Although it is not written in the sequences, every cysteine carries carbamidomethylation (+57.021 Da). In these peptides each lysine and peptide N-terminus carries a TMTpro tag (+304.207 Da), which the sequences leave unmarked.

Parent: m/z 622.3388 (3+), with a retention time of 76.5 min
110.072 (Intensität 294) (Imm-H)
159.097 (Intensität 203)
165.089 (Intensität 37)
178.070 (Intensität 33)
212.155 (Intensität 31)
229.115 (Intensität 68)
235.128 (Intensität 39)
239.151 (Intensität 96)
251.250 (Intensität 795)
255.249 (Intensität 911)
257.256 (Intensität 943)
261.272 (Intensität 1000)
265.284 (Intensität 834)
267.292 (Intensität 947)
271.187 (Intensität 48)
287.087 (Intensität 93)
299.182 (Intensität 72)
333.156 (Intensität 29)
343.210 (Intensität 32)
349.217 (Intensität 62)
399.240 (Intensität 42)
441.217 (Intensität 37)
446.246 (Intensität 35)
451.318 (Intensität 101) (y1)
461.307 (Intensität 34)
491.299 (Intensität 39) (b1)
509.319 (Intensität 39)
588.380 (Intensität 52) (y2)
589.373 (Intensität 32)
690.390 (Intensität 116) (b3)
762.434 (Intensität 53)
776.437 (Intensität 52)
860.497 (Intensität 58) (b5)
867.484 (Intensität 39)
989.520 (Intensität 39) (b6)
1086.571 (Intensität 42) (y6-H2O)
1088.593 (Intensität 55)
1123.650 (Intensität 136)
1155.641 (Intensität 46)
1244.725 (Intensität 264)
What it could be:
- WAQAVECQHK	90%
PTMs: only the fixed ones; Chemical formula: C70[13C]14H131N19[15N]4O22S; Calculated monoisotopic mass: 1863.9911 Da; Bond coverage: 6 of 9; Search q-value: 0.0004; Stretches of unproven order: A2-Q3, A4-V5, C7-Q8

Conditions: Taxon: Cricetulus griseus. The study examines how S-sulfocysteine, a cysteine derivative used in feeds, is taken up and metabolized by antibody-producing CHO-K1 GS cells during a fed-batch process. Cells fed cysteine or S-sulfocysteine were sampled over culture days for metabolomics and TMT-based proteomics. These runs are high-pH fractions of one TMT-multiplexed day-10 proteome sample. Recorded for this sample: run type: fraction series; strain: CHO-K1 GS; material: cells; extract: tryptic peptides, high pH reversed-phase fraction; fraction: fraction 3. Proteolytic enzyme: trypsin. For these measurements the instrument was timsTOF Pro.